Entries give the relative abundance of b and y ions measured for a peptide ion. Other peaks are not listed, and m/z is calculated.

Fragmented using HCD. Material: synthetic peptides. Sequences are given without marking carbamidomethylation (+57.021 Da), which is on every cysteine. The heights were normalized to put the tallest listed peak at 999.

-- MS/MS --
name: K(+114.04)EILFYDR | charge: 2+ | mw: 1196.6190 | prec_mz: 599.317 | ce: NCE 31
n,ProductMz,I(rel),ion
1,175.119,170,y1
2,290.146,60,y2
3,372.188,180,b2
4,453.209,220,y3
5,485.272,200,b3
6,598.356,60,b4
7,600.278,470,y4
8,713.362,669,y5
9,745.424,40,b5
10,826.446,999,y6
11,955.488,370,y7

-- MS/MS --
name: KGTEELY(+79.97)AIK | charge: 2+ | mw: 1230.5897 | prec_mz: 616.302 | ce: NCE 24
n,ProductMz,I(rel),ion
1,147.113,819,y1
2,186.124,140,b2
3,260.197,180,y2
4,287.171,50,b3
5,331.234,100,y3
6,416.214,140,b4
7,451.189,170,b7²⁺
8,486.707,90,b8²⁺
9,543.249,50,b9²⁺
10,545.257,80,b5
11,574.264,150,y4
12,658.341,110,b6
13,687.348,160,y5
14,816.390,110,y6
15,901.370,170,b7
16,945.433,80,y7
17,972.407,490,b8
18,1046.481,170,y8
19,1085.491,999,b9
20,1103.502,729,y9

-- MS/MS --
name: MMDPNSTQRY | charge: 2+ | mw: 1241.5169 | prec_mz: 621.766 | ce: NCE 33
n,ProductMz,I(rel),ion
1,263.088,90,b2
2,338.182,30,y2
3,378.115,110,b3
4,433.212,180,y7²⁺
5,466.241,50,y3
6,490.725,20,y8²⁺
7,567.289,80,y4
8,654.321,150,y5
9,768.363,170,y6
10,865.416,999,y7
11,980.443,250,y8
12,1111.484,70,y9